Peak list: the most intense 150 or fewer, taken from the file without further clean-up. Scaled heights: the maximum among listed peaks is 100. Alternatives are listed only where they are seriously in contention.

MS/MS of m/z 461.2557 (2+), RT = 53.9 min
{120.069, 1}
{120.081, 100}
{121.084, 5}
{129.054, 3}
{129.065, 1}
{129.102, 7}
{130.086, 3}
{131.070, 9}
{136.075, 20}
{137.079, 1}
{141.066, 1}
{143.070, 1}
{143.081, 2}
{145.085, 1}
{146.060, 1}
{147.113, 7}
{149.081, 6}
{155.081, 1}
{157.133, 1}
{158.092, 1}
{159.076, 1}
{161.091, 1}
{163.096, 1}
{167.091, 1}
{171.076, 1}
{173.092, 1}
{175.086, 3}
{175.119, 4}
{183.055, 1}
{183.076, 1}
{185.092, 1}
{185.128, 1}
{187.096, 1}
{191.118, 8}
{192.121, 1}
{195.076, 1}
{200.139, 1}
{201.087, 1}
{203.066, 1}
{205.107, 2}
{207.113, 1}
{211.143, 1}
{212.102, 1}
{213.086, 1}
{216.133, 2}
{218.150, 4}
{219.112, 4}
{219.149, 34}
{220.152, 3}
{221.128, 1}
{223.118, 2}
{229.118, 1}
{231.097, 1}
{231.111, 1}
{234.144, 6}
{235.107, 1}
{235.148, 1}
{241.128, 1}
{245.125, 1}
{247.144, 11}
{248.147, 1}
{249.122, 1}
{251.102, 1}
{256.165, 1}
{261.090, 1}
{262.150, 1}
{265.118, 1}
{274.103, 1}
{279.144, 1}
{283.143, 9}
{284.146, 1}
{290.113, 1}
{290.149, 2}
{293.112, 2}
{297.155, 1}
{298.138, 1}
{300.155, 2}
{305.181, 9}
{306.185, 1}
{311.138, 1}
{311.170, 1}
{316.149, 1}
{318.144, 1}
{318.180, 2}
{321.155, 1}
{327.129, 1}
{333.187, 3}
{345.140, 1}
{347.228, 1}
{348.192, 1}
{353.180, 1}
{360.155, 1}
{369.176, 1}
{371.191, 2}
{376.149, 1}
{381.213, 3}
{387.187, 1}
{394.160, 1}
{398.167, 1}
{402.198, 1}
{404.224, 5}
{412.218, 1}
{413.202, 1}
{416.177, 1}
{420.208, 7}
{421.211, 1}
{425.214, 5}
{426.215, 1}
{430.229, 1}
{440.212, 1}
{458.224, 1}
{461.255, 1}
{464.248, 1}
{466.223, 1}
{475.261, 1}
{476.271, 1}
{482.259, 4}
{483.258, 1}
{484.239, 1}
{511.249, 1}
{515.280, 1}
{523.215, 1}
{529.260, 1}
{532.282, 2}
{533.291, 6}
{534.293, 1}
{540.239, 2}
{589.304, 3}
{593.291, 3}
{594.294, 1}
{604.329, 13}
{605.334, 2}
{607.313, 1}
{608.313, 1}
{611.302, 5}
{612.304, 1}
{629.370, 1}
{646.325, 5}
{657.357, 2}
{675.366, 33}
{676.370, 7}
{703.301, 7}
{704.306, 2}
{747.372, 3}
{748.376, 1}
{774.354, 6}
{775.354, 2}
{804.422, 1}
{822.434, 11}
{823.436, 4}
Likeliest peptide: VFAALDSAK - 99%
Calculated monoisotopic mass: 920.4967 Da
Share of listed intensity explained: 62%
Bond coverage: 8 of 8
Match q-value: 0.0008
From protein: U3 small nucleolar ribonucleoprotein protein MPP10 (MARPO_0077s0037, A0A2R6WLH2)
Position in protein: 588-596
Species: Marchantia polymorpha
Observed mass: 920.497 Da
Order not fixed by the main ion series: none
Annotated peaks: imm F = 120.08, imm F M+1 = 121.08, y1-H2O = 129.10, y1-NH3 = 130.09, int(SA-H2O) = 141.07, int(AA) = 143.08, y1 = 147.11, int(AL-CO) = 157.13, int(SA) = 159.08, int(AL) = 185.13, int(FA-CO) = 191.12, int(FA-CO) M+1 = 192.12, y2-H2O = 200.14, int(DS) = 203.07, y2 = 218.15, int(FA) = 219.11, a2 = 219.15, a2 M+1 = 220.15, int(LD) = 229.12, b2 = 247.14, b2 M+1 = 248.15, int(AAL) = 256.17, int(DSA) = 274.10, int(FAA) = 290.15, int(LDS-H2O) = 298.14, int(ALD) = 300.16, y3 = 305.18, y3 M+1 = 306.19, int(LDS) = 316.15, b3 = 318.18, int(AALD) = 371.19, int(ALDS) = 387.19, y4-H2O = 402.20, y4 = 420.21, y4 M+1 = 421.21, precursor++ = 461.26, y5-H2O = 515.28, y5 = 533.29, y5 M+1 = 534.29, y6 = 604.33, y6 M+1 = 605.33, y7-H2O = 657.36, y7 = 675.37, y7 M+1 = 676.37, y8-H2O = 804.42, y8 = 822.43, y8 M+1 = 823.44

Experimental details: The origin of the sample is Marchantia polymorpha. Protease used: trypsin. MS2 spectra: HCD, acquired on Orbitrap Exploris 480.